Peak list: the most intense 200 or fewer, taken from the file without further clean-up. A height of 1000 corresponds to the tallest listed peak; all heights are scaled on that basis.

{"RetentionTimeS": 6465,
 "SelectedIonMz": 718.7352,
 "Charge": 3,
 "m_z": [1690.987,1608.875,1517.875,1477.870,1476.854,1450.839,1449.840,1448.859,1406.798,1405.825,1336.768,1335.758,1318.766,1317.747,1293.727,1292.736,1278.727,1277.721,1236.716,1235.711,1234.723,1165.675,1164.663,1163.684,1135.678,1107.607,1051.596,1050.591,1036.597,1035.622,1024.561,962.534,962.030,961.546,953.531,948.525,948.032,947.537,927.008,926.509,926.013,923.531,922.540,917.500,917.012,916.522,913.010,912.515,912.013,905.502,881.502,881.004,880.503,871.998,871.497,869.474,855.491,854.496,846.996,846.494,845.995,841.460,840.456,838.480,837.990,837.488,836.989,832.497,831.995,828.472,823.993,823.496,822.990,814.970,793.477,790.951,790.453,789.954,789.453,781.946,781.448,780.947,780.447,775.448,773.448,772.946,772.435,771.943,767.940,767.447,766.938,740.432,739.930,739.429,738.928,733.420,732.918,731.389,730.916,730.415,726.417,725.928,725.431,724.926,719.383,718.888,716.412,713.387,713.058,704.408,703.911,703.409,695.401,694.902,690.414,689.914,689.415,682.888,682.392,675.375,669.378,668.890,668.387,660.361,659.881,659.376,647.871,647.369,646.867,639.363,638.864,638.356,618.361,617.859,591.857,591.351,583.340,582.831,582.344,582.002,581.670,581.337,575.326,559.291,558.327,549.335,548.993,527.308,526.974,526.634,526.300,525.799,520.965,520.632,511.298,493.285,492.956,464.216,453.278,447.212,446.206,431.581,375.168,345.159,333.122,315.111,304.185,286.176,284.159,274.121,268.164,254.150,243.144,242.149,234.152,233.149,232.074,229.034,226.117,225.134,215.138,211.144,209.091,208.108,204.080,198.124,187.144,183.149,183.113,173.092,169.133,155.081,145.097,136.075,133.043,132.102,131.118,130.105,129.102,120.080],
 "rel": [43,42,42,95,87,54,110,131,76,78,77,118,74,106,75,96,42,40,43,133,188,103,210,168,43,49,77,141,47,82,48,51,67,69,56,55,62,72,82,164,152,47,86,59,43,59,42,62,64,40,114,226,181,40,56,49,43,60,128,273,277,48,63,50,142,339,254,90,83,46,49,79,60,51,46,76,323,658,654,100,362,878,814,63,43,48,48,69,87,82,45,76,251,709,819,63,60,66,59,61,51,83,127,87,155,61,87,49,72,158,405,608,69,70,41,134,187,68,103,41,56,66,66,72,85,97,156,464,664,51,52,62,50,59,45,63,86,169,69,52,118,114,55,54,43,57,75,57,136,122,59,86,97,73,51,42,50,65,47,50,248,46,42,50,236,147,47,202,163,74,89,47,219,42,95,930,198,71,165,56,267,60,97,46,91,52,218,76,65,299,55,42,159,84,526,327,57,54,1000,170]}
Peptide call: KNPILERLAEQIATLC(cam)ATL (0.99)
Modified residues: carbamidomethylation on C16
Elemental formula: C94H164N26O29S
Mass error: -1.9 ppm
Matched intensity: 62%
Bond coverage: 12 of 18
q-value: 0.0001
Taxon: Homo sapiens
Precursor neutral mass: 2153.184 Da
Residues whose order the peaks leave open: K1-N2, P3-I4, L5-A9
Annotation:
y2: 233.149
b14-NH3^2: 780.947
b13^2: 738.928
b14-H2O^2: 780.447
b13^2 M+1: 739.429
b11^2: 646.867
b14^2 M+1: 789.954
b14^2: 789.453
b12^2: 703.409
Imm-C(cam): 133.043
b11^2 M+1: 647.369
b12^2 M+1: 703.911
b14-NH3^2 M+1: 781.448
b15-NH3^2: 837.488
y1: 132.102
b14^2 M+2: 790.453
int. AT: 173.092
b15^2: 845.995
b15^2 M+1: 846.494
y2-H2O: 215.138
b15-H2O^2: 836.989
b13^2 M+2: 739.930
y4-H2O: 446.206
int. C(cam)AT: 333.122
b2: 243.144
b10: 1164.663
y3-H2O: 286.176
int. C(cam)A: 232.074
b10^2: 582.831
b2-NH3: 226.117
b16^2 M+1: 926.509
int. AT-CO: 145.097
b12^2 M+2: 704.408
b11^2 M+2: 647.871
b16^2: 926.013
int. C(cam)AT-H2O: 315.111
b15-NH3^2 M+1: 837.990
a13: 1448.859
b15^2 M+2: 846.996
b10 M+1: 1165.675
b14-NH3^2 M+2: 781.946
b11: 1292.736
y2 M+1: 234.152
b13 M+1: 1477.870
int. C(cam)A-CO: 204.080
b13: 1476.854
b9: 1035.622
b16^2 M+2: 927.008
b12: 1405.825
b13^2 M+3: 740.432
b14^2 M+3: 790.951
int. PI-CO: 183.149
int. LC(cam): 274.121
precursor-NH3^3: 713.058
y17-H2O^2: 947.537
b12-NH3^2: 694.902
b12-NH3^2 M+1: 695.401
y4: 464.216
b11-NH3^2: 638.356
y17-H2O^2 M+1: 948.032
b13-NH3^2: 730.415
int. PI: 211.144
b16-NH3^2: 917.500
b13-NH3^2 M+1: 730.916
b5-NH3: 549.335
b2-H2O: 225.134
y17-H2O^2 M+2: 948.525
y5-H2O: 559.291
int. LC(cam)A: 345.159
y4-H2O M+1: 447.212
precursor-NH3^3 M+1: 713.387
b4: 453.278
y3: 304.185
b15: 1690.987
b16-H2O^2: 917.012
int. AT-H2O: 155.081
int. TLC(cam): 375.168
int. QI: 242.149

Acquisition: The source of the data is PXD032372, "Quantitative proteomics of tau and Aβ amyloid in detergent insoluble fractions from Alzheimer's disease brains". The biological source of the sample is Homo sapiens. Sample conditions: material: frontal cortex; clinical group: Alzheimer's disease. Protein digestion was performed with Lys-N. Precursors were fragmented using HCD; instrument: Orbitrap Eclipse.